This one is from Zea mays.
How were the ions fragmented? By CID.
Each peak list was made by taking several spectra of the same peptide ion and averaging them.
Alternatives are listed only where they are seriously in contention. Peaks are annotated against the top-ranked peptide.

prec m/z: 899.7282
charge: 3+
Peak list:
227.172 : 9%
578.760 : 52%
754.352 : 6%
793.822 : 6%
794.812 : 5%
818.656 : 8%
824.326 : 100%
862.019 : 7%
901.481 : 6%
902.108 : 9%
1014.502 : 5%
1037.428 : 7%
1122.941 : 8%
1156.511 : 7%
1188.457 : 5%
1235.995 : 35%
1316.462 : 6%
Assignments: 1156.511: y(9), 578.760: y(9)++, 793.822: y(13)++, 1122.941: y(19)++, 1235.995: y(21)++, 824.326: y(21)+++, 862.019: y(22)+++, 227.172: b(2), 754.352: b(7)
Likeliest peptide: LLPEGDELEDGEEDPPPHWDHDR (60%)